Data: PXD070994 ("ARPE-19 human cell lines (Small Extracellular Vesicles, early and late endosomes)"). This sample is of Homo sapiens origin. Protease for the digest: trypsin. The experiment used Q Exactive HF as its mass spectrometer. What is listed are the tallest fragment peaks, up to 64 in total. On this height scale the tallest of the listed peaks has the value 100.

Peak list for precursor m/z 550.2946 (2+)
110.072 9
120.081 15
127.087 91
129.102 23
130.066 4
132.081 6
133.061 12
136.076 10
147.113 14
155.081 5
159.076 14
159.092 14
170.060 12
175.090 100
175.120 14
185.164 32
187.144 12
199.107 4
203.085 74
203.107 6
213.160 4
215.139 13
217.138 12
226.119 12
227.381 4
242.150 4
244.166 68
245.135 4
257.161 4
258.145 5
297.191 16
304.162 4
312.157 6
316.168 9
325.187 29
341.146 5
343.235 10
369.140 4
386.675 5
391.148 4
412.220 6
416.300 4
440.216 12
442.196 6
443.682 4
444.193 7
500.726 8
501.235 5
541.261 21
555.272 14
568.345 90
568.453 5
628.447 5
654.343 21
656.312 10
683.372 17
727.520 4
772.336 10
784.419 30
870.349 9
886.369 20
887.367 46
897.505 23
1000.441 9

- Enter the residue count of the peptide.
  11 residues.

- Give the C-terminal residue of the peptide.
  K, lysine.

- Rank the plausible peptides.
  AMLTDPGAVPK
ID confidence: very strong
Other contenders: none

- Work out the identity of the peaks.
  175.09: a2
127.09: internal-PG-CO
568.35: y6
203.09: b2
244.17: y2
784.42: y8
325.19: internal-PGAV
129.10: y1-H2O
897.51: y9
683.37: y7
147.11: y1
215.14: internal-LT
226.12: internal-PGA
187.14: internal-LT-CO
343.24: y3
316.17: b3
341.15: internal-DPGA
155.08: internal-PG